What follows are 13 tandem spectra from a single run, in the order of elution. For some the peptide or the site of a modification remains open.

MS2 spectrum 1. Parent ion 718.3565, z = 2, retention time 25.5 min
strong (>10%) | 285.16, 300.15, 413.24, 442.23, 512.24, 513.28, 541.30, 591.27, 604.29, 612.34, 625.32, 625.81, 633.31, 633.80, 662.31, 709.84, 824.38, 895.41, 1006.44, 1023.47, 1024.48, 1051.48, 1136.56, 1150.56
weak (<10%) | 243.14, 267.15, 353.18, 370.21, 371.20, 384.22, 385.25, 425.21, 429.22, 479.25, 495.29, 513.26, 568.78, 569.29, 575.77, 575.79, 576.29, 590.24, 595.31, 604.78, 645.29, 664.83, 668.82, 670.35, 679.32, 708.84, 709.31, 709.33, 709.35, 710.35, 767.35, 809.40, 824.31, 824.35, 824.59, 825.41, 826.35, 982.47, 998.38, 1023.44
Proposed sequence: no reliable match

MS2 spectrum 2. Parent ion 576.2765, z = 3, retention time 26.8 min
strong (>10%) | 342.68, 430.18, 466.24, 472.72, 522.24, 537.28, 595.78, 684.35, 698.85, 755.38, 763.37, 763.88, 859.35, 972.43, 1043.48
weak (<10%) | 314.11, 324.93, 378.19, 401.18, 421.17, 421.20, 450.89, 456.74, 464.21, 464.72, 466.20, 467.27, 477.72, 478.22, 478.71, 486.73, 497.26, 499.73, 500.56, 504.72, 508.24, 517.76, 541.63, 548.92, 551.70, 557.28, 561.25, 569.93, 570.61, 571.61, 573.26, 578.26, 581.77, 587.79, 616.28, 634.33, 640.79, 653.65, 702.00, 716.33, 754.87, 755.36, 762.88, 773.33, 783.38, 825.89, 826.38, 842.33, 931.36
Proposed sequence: SNEQ(deam)RQDIAFAYQR (prob. 90%)
Theoretical neutral mass: 1725.8071 Da | Share of listed intensity explained: 69% | From protein: Annexin A2 (ANXA2, P04272)
Peak identities:
m/z 466.24: y3
m/z 537.28: y4
m/z 684.35: y5
m/z 342.68: y5 2+
m/z 755.38: y6
m/z 378.19: y6 2+
m/z 634.33: y10 2+
m/z 698.85: y11 2+
m/z 763.37: y12 2+
m/z 616.28: b5
m/z 859.35: b7
m/z 430.18: b7 2+
m/z 972.43: b8
m/z 486.73: b8 2+
m/z 1043.48: b9
m/z 522.24: b9 2+
m/z 595.78: b10 2+
m/z 754.87: y12-NH3 2+
m/z 842.33: b7-NH3
m/z 421.17: b7-H2O 2+
m/z 477.72: b8-H2O 2+
m/z 570.61: p-NH3 3+
m/z 763.88: y12 2+ M+1

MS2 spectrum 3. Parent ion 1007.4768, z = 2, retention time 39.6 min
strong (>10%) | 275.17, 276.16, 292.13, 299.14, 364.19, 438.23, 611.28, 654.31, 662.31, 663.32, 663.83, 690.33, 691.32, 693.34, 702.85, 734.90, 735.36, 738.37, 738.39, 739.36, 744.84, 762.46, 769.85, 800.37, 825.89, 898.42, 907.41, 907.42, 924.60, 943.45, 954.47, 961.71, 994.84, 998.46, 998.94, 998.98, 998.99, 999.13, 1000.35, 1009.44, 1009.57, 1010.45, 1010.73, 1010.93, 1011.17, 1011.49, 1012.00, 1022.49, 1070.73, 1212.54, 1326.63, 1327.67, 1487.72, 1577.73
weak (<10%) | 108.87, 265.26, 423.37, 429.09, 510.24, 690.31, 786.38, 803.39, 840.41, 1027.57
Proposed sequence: SLYYYIQ(deam)QDTKGDYQK (prob. 40%) or SLYYYIQQ(deam)DTKGDYQK (prob. 25%) or another sequence or form (prob. 35%)
Positional isomers that this scan does not fully resolve.
Peak identities (top candidate):
m/z 275.17: y2
m/z 438.23: y3
m/z 738.37: y6
m/z 1487.72: y12
m/z 825.89: y13 2+
m/z 907.41: y14 2+
m/z 364.19: b3
m/z 690.31: b5
m/z 803.39: b6
m/z 702.85: b11 2+
m/z 654.31: y11-NH3 2+
m/z 735.36: y12-H2O 2+
m/z 898.42: y14-H2O 2+
m/z 998.46: p-H2O 2+
m/z 998.98: p-NH3 2+

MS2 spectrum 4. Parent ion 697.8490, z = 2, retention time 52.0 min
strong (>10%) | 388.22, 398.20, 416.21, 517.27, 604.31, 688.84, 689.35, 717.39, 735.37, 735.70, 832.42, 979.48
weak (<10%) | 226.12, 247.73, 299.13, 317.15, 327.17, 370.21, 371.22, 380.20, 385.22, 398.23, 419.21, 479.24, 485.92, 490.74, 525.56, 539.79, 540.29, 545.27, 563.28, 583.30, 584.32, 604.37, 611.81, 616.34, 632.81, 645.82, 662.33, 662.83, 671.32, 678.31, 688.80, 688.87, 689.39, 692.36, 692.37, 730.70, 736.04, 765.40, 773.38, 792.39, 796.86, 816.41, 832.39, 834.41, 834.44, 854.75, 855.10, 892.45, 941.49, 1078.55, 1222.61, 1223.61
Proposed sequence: ATGSVFDISNLDR (prob. 99%)
Theoretical neutral mass: 1393.6838 Da | Share of listed intensity explained: 73% | Specificity: one end was not made by the enzyme
Peak identities:
m/z 517.27: y4
m/z 604.31: y5
m/z 717.39: y6
m/z 832.42: y7
m/z 979.48: y8
m/z 1078.55: y9
m/z 539.79: y9 2+
m/z 583.30: y10 2+
m/z 1222.61: y11
m/z 611.81: y11 2+
m/z 662.33: y12 2+
m/z 317.15: b4
m/z 416.21: b5
m/z 563.28: b6
m/z 678.31: b7
m/z 385.22: y3-H2O
m/z 299.13: b4-H2O
m/z 398.20: b5-H2O
m/z 545.27: b6-H2O
m/z 773.38: b8-H2O
m/z 388.22: a5
m/z 688.84: p-H2O 2+
m/z 689.35: p-NH3 2+
m/z 540.29: y9 2+ M+1
m/z 662.83: y12 2+ M+1
m/z 1223.61: y11 M+1

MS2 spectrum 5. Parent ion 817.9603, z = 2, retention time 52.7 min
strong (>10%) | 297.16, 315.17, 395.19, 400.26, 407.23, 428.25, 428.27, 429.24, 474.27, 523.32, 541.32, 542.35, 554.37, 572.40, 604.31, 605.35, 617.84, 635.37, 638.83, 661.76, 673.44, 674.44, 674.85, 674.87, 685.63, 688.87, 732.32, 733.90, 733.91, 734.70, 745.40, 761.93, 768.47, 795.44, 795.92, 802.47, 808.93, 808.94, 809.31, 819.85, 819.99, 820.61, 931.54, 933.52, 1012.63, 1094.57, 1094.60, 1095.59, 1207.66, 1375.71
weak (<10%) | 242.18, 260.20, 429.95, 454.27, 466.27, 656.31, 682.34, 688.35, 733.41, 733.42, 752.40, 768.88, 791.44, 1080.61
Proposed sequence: (cam)-ISGLIYEETRGVLK (prob. 75%) or another sequence or form (prob. 25%)
Peak identities:
m/z 260.20: y2
m/z 673.44: y6
m/z 802.47: y7
m/z 466.27: y8 2+
m/z 1094.57: y9
m/z 1207.66: y10
m/z 315.17: b3
m/z 428.25: b4
m/z 541.32: b5
m/z 638.83: b11 2+
m/z 1375.71: b12
m/z 297.16: b3-H2O
m/z 523.32: b5-H2O
m/z 808.94: p-H2O 2+

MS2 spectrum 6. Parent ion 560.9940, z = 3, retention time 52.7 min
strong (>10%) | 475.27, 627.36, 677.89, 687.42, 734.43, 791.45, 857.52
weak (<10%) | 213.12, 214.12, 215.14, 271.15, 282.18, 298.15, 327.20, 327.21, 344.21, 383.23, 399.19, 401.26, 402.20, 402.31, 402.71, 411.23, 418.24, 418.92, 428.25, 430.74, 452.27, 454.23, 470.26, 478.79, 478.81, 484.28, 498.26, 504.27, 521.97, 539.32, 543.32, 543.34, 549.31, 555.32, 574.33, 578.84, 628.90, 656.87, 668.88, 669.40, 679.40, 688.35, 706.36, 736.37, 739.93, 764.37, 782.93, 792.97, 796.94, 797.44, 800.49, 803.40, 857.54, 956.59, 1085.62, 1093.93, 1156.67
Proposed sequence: VNITPAEVGILVGKDR (prob. 99%)
Theoretical neutral mass: 1679.9570 Da | Share of listed intensity explained: 75% | Specificity: one end was not made by the enzyme
Peak identities:
m/z 418.24: y3
m/z 475.27: y4
m/z 574.33: y5
m/z 687.42: y6
m/z 344.21: y6 2+
m/z 800.49: y7
m/z 857.52: y8
m/z 956.59: y9
m/z 478.79: y9 2+
m/z 1085.62: y10
m/z 543.32: y10 2+
m/z 1156.67: y11
m/z 578.84: y11 2+
m/z 627.36: y12 2+
m/z 677.89: y13 2+
m/z 734.43: y14 2+
m/z 791.45: y15 2+
m/z 214.12: b2
m/z 327.20: b3
m/z 428.25: b4
m/z 669.40: y6-H2O
m/z 668.88: y13-H2O 2+
m/z 782.93: y15-NH3 2+
m/z 411.23: b4-NH3
m/z 555.32: p-NH3 3+
m/z 399.19: int TPAE
m/z 454.23: int PAEVG

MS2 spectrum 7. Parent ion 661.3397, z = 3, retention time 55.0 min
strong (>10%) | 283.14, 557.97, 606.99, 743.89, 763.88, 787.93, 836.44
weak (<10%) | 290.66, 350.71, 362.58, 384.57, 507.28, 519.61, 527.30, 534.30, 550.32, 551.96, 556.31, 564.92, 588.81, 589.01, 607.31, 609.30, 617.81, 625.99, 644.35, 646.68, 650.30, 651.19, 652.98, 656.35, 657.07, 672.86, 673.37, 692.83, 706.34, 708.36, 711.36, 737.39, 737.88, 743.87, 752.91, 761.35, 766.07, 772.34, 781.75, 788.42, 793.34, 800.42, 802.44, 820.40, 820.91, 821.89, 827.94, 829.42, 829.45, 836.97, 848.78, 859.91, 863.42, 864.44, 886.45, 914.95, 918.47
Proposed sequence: no reliable match

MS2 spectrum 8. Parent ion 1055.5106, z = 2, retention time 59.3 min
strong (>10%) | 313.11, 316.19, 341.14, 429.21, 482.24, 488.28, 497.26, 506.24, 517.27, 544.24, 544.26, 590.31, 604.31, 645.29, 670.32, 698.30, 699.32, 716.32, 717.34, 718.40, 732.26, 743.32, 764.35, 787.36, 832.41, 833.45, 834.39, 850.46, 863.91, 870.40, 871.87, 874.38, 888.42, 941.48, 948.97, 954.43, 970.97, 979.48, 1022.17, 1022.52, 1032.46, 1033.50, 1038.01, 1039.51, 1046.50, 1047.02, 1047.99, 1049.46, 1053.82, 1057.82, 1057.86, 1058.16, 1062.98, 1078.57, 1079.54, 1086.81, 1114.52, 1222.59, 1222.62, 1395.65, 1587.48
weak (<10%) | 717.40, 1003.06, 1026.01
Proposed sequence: (cam)-GTGGVDTAATGSVFDISNLDR (prob. 75%) or another sequence or form (prob. 25%)
Peak identities:
m/z 517.27: y4
m/z 604.31: y5
m/z 717.40: y6
m/z 832.41: y7
m/z 979.48: y8
m/z 1078.57: y9
m/z 1222.59: y11
m/z 429.21: b5
m/z 544.24: b6
m/z 645.29: b7
m/z 716.32: b8
m/z 787.36: b9
m/z 888.42: b10
m/z 1032.46: b12
m/z 698.30: b8-H2O
m/z 870.40: b10-H2O
m/z 1046.50: p-H2O 2+

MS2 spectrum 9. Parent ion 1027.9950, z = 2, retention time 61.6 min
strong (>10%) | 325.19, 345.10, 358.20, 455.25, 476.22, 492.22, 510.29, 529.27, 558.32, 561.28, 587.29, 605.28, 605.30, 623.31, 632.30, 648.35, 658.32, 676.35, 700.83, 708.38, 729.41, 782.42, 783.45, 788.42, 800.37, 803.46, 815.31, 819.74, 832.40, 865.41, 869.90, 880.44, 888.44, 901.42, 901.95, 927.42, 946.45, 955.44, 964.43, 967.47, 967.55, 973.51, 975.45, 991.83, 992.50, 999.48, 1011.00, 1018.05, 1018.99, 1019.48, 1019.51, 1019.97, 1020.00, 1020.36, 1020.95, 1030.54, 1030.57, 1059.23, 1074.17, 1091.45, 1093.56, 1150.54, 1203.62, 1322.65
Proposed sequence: VD(-h2o)GHTLASSNTDFAFSLYK (prob. 20%) or VDGHT(-h2o)LASSNTDFAFSLYK (prob. 15%) or another sequence or form (prob. 65%)
Positional isomers that this scan does not fully resolve.
Peak identities (top candidate):
m/z 510.29: y4
m/z 901.42: y16 2+
m/z 492.22: b5
m/z 605.30: b6
m/z 676.35: b7
m/z 964.43: b10
m/z 587.29: b6-H2O
m/z 658.32: b7-H2O
m/z 832.40: b9-H2O
m/z 946.45: b10-H2O
m/z 648.35: a7
m/z 1018.99: p-H2O 2+
m/z 1019.48: p-NH3 2+

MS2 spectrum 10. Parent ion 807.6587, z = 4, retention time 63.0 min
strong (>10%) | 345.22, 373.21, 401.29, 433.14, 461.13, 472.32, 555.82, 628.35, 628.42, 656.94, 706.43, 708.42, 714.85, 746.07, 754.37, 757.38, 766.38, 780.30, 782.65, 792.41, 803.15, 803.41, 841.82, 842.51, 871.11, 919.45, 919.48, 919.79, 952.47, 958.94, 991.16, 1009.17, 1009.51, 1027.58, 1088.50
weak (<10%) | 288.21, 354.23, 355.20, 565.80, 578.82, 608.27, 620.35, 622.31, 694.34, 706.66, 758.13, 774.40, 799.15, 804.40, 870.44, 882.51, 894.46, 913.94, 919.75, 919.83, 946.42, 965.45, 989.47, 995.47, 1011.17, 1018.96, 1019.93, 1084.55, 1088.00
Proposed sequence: TTGIVM(ox)DS(fo)GDGVTHTVPIYEGYALPHAILR (prob. 15%) or TTGIVM(ox)DSGDGVTHT(fo)VPIYEGYALPHAILR (prob. 10%) or TTGIVM(ox)DSGDGVT(fo)HTVPIYEGYALPHAILR (prob. 10%) or another sequence or form (prob. 65%)
Positional isomers that this scan does not fully resolve.
Peak identities (top candidate):
m/z 401.29: y3
m/z 472.32: y4
m/z 706.43: y6
m/z 555.82: y10 2+
m/z 620.35: y11 2+
m/z 870.44: y24 3+
m/z 952.47: y26 3+
m/z 1009.17: y28 3+
m/z 373.21: b4
m/z 1088.00: b21 2+
m/z 919.45: b26 3+
m/z 355.20: b4-H2O
m/z 803.15: p-H2O 4+
m/z 803.41: p-NH3 4+
m/z 919.79: b26 3+ M+1
m/z 1009.51: y28 3+ M+1
m/z 1088.50: b21 2+ M+1

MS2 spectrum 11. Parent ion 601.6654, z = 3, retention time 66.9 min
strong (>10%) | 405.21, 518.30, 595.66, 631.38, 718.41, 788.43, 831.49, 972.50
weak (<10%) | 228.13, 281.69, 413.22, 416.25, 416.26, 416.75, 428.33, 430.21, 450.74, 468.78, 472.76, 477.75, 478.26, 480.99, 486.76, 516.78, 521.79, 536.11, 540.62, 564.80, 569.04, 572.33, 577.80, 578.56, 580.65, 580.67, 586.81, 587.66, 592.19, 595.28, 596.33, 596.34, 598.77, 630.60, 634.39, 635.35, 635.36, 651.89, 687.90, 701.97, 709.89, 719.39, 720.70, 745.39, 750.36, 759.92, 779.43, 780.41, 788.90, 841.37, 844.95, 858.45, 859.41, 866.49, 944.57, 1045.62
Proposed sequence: (cam)-GIGTDEKTLISILTER (prob. 65%) or another sequence or form (prob. 35%)
Peak identities:
m/z 405.21: y3
m/z 518.30: y4
m/z 631.38: y5
m/z 718.41: y6
m/z 831.49: y7
m/z 416.25: y7 2+
m/z 944.57: y8
m/z 1045.62: y9
m/z 651.89: y11 2+
m/z 759.92: y13 2+
m/z 788.43: y14 2+
m/z 228.13: b2
m/z 859.41: b8
m/z 430.21: b8 2+
m/z 972.50: b9
m/z 486.76: b9 2+
m/z 586.81: b11 2+
m/z 779.43: y14-H2O 2+
m/z 477.75: b9-H2O 2+
m/z 577.80: b11-H2O 2+
m/z 595.66: p-H2O 3+

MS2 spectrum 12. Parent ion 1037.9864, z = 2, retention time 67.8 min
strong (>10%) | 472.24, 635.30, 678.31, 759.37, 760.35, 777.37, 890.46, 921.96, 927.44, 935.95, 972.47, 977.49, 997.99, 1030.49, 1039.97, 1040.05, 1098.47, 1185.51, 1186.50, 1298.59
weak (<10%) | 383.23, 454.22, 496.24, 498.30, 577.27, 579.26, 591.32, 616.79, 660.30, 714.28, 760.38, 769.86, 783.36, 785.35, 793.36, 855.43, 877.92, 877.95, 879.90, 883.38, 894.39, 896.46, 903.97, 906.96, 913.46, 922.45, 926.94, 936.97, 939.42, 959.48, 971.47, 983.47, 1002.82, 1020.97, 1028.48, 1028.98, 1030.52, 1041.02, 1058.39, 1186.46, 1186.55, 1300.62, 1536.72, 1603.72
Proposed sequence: DLYANTVLSGGTTM(ox)YPGIAD (prob. 90%)
Theoretical neutral mass: 2073.9565 Da | Share of listed intensity explained: 50% | Specificity: one end was not made by the enzyme
Peak identities:
m/z 472.24: y5
m/z 635.30: y6
m/z 883.38: y8
m/z 1098.47: y11
m/z 1185.51: y12
m/z 1298.59: y13
m/z 678.31: b6
m/z 777.37: b7
m/z 890.46: b8
m/z 977.49: b9
m/z 1603.72: b15
m/z 660.30: b6-H2O
m/z 759.37: b7-H2O
m/z 760.35: b7-NH3
m/z 959.48: b9-H2O
m/z 1028.98: p-H2O 2+
m/z 1186.50: y12 M+1

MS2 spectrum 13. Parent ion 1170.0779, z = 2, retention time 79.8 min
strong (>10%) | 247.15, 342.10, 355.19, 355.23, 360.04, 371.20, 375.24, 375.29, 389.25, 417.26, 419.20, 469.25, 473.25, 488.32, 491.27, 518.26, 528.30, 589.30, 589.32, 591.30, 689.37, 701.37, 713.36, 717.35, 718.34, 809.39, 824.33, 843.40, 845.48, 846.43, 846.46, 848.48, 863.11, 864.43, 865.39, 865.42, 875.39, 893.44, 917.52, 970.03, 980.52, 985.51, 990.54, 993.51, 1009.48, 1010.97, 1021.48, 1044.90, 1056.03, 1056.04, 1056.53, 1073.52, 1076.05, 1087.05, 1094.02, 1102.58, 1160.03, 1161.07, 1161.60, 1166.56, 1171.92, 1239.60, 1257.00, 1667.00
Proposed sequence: EVAAFAQ(deam)FGSDLDAATQQLLSR (prob. 15%) or EVAAFAQFGSDLDAATQQLLSR isolated at M+1 (prob. 15%) or another sequence or form (prob. 70%)
Peak identities (top candidate):
m/z 375.24: y3
m/z 488.32: y4
m/z 845.48: y7
m/z 1102.58: y10
m/z 1056.03: y20 2+
m/z 371.20: b4
m/z 518.26: b5
m/z 589.30: b6
m/z 718.34: b7
m/z 865.42: b8
m/z 1009.48: b10
m/z 1161.07: p-H2O 2+
m/z 1056.53: y20 2+ M+1

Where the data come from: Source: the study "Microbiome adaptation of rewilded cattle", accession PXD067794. The sample was taken from Bos taurus. Recorded for this sample: material: feces; setting: rewilded free-ranging herd, forest and coastal foraging; extract: microbial cell protein, in-gel tryptic digest. Protein cleavage by trypsin. Note that the instrument was timsTOF Pro.